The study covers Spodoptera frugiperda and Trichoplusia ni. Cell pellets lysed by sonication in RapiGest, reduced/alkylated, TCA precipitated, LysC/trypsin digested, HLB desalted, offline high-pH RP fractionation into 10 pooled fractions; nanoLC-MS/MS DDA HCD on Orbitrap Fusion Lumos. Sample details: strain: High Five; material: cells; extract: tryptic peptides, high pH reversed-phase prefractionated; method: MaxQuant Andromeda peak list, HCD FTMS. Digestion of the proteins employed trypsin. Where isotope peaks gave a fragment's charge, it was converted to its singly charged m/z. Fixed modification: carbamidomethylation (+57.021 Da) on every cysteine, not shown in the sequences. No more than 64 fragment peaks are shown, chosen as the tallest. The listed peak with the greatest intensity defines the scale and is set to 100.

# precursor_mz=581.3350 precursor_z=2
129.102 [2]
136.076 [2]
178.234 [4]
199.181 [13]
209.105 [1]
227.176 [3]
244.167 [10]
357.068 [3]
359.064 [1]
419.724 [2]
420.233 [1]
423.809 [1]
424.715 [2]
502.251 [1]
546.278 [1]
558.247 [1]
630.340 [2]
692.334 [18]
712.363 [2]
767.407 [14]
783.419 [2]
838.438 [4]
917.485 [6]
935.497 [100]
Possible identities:
* LIPAHKEEPK: near certain, 99%
Monoisotopic mass: 1160.6554 Da; Precursor mass error: +0.1 ppm; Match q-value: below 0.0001; Taxon: Trichoplusia ni; Neutral mass: 1160.655 Da
Annotation:
y1-H2O 129.102
a2 199.181
int AH 209.105
b2 227.176
y2 244.167
y7^2 419.724
y4 502.251
y5 630.340
int PAHKEE 692.334
y6 767.407
y7 838.438
y8-H2O 917.485
y8 935.497